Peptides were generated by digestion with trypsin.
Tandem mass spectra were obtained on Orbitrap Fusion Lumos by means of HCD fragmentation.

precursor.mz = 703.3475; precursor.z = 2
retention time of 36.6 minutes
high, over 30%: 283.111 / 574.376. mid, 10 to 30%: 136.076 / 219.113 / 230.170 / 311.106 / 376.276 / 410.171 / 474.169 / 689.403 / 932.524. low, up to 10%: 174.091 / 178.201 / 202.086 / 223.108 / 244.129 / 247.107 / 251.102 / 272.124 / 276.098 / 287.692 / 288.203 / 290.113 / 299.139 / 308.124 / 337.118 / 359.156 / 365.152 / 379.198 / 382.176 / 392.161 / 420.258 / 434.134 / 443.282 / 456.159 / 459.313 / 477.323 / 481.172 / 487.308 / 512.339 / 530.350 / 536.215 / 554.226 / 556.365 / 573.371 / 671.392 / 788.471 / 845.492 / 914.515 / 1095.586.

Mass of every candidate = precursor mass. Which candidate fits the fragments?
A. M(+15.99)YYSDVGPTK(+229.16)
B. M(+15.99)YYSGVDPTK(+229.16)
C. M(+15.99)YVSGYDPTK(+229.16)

Answer: B

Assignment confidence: confident
Ion assignments:
m/z 376.28: y1
m/z 477.32: y2
m/z 574.38: y3
m/z 689.40: y4
m/z 788.47: y5
m/z 845.49: y6
m/z 932.52: y7
m/z 1095.59: y8
m/z 311.11: b2
m/z 474.17: b3
m/z 459.31: y2-H2O
m/z 556.37: y3-H2O
m/z 671.39: y4-H2O
m/z 914.52: y7-H2O
m/z 247.11: b2-CH4SO
m/z 410.17: b3-CH4SO
m/z 456.16: b3-H2O
m/z 554.23: b5-CH4SO
m/z 283.11: a2
m/z 223.11: internal-YS-CO
m/z 244.13: internal-SGV
m/z 251.10: internal-YS
m/z 272.12: internal-GVD
m/z 290.11: internal-YSG-H2O
m/z 308.12: internal-YSG
m/z 359.16: internal-SGVD
m/z 136.08: imm. Y
m/z 230.17: intact tag